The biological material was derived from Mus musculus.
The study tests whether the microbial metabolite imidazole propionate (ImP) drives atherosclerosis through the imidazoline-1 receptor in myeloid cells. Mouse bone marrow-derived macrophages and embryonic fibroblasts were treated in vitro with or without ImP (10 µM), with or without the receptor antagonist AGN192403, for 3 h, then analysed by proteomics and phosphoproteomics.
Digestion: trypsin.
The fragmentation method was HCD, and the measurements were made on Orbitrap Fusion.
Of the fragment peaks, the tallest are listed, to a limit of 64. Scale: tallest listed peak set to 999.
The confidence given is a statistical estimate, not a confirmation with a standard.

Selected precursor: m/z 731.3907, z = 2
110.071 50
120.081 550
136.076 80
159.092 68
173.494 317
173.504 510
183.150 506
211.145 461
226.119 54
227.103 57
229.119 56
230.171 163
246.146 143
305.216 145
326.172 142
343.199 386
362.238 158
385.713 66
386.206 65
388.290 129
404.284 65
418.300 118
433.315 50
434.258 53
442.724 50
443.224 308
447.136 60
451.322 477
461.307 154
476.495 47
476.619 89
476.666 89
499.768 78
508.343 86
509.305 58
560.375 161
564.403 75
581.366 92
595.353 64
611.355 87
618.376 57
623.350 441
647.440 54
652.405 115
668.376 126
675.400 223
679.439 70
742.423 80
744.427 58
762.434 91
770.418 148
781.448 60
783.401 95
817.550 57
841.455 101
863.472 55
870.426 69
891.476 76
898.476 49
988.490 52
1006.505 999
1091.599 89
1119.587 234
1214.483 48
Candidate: (+304.21)-GVVDSEDLPLN
Probability: 75%
Lower-ranked matches: (+304.21)-GVVDSEDIPLN (20%)
Observed mass: 1460.767 Da
Labelled peaks for the leading candidate: 246.15 [y2+], 343.20 [y3+], 362.24 [b1+], 461.31 [b2+], 560.38 [b3+], 675.40 [b4+], 762.43 [b5+], 891.48 [b6+], 1006.51 [b7+], 1119.59 [b8+], 229.12 [y2-NH3+], 326.17 [y3-NH3+], 744.43 [b5-H2O+], 988.49 [b7-H2O+], 433.32 [a2+], 1091.60 [a8+], 447.14 [int. DSED], 305.22 [intact tag]